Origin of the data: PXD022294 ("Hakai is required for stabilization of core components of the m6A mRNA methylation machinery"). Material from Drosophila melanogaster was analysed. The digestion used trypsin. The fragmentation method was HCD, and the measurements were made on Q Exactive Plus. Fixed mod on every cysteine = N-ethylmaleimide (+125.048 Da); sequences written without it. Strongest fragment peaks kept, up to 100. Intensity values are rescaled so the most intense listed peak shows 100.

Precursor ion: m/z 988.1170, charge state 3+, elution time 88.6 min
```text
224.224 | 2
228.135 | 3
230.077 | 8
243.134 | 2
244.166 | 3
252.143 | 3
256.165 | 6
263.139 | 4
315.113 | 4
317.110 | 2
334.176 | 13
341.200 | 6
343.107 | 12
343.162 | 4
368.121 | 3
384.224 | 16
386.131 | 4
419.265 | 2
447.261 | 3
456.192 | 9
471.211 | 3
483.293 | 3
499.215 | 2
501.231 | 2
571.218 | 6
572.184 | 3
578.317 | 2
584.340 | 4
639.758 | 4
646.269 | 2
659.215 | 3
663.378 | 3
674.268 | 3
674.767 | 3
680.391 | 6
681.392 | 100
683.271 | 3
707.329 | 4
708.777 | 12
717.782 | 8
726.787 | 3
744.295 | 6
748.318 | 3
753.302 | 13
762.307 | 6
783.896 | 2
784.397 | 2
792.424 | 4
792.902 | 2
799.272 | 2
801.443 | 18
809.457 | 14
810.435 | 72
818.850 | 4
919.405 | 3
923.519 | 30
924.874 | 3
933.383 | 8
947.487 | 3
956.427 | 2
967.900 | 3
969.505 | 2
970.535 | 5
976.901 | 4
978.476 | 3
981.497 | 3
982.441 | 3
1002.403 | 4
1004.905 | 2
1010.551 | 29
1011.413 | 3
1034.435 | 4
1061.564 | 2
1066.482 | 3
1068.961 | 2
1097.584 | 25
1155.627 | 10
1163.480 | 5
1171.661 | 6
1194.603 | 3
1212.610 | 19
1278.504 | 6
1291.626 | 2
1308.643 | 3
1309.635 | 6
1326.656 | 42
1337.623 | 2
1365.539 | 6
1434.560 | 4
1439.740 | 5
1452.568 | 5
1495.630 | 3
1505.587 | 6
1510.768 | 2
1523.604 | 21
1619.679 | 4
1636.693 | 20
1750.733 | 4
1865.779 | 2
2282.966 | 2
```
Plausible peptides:
1. NCLDK(+8)PDDEDSSAINDSSIEPTVQAR(+10): 99%
Formula: C107[13C]12H190N28[15N]6O51S | Mass error: +0.9 ppm | Matched intensity: 77% | Bonds covered: 22 of 25 | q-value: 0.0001 | Neutral mass: 2961.329 Da
Peaks accounted for: int. IN 228.135, int. ND 230.077, int. IE 243.134, int. DK(+8) 252.143, y2 256.165, a2 315.113, int. NDS 317.110, y6(2+) 341.200, b2 343.107, int. IND 343.162, y3 384.224, b3 456.192, y4 483.293, b4 571.218, int. PDDED 572.184, y5 584.340, b10(2+) 639.758, int. PDDEDS 659.215, y6-18 663.378, b11-18(2+) 674.268, b11-18(2+) 13C 674.767, y6 681.392, b11(2+) 683.271, b5 707.329, b12-18(2+) 717.782, b12(2+) 726.787, b13-18(2+) 753.302, b13(2+) 762.307, y7-18 792.424, y7 810.435, b14(2+) 818.850, b7 919.405, y8 923.519, b16-17(2+) 924.874, b16(2+) 933.383, b17-18(2+) 967.900, b17(2+) 976.901, precursor-17(3+) 982.441, y9 1010.551, b18-18(2+) 1011.413, b8 1034.435, y10 1097.584, b9 1163.480, y11-18 1194.603, y11 1212.610, b10 1278.504, y12-18 1308.643, y12-17 1309.635, y12 1326.656, b11 1365.539, b12-18 1434.560, y13 1439.740, b12 1452.568, b13-18 1505.587, y14 1510.768, b13 1523.604, b14 1636.693, b15 1750.733